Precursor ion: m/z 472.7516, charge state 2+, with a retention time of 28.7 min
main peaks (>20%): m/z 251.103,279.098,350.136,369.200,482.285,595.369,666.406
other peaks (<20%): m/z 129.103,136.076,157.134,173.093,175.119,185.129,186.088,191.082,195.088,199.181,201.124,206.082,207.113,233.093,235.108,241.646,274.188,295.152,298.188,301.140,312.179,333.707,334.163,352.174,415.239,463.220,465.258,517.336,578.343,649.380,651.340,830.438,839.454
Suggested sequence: DYALLGHR
Probability: 99%
Molecular formula: C42H65N13O12
Share of listed intensity explained: 91%
Cleavages seen: 7 of 7
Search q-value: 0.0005
Species: Homo sapiens
Measured neutral mass: 943.489 Da
Termini: one end was not made by the enzyme
Stretches of unproven order: none
Marked peaks: a2 at 251.103, y6 at 666.406, y4 at 482.285, b2 at 279.098, y5 at 595.369, b3 at 350.136, y3 at 369.200, y1 at 175.119, Y immonium at 136.076, y6++ at 333.707, b4 at 463.220, internal AL-CO at 157.134, y5++ at 298.188, y2 at 312.179, internal AL at 185.129, y6-NH3 at 649.380, y4-NH3 at 465.258, y3-NH3 at 352.174, y4++ at 241.646, y7++ at 415.239, internal YA at 235.108, y5-NH3 at 578.343, y2-NH3 at 295.152, internal YA-CO at 207.113, internal GH at 195.088

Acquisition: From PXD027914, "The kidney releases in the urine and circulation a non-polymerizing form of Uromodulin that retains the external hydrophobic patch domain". Sampled organism(s): Homo sapiens. The sample: method: Orbitrap Fusion Lumos, trypsin digest, EThcD. Peptides were generated by digestion with trypsin. Peptide fragmentation: HCD.